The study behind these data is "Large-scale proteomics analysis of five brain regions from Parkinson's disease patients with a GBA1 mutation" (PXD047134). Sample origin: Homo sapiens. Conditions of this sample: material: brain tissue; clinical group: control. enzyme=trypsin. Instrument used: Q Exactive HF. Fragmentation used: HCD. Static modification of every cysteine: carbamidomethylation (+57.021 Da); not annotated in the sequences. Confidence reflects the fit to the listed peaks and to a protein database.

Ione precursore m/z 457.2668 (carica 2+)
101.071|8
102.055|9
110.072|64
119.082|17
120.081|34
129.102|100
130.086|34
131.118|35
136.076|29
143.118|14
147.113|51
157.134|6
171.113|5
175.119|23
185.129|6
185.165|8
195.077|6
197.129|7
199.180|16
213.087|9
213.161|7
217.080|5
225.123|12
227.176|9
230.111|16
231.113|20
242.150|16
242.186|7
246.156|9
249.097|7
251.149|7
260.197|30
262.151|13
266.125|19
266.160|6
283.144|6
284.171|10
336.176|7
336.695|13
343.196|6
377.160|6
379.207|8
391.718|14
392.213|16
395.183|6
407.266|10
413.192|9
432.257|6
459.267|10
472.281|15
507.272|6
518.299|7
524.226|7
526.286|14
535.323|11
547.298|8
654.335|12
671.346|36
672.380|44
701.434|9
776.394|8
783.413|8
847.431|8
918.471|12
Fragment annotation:
ion	m/z
y1+	147.113
y2+	260.197
y3+	407.266
y4+	535.323
y5+	672.380
y5++	336.695
b2+	242.150
b3+	379.207
b4+	507.272
b5+	654.335
y1-H2O+	129.102
y1-NH3+	130.086
y2-H2O+	242.186
y4-NH3+	518.299
y6-NH3+	783.413
y6-NH3++	392.213
b2-NH3+	225.123
int. HQF	413.192
imm Q	101.071
imm H	110.072
imm F	120.081
Plausible peptides:
  LQHQFLK	near certain, 98%
PTMs: none
Molecular formula: C43H68N12O10
Monoisotopic mass: 912.5181 Da
Error: +1.0 ppm
Measured neutral mass: 912.519 Da
Order not fixed by the main ion series: L1-Q2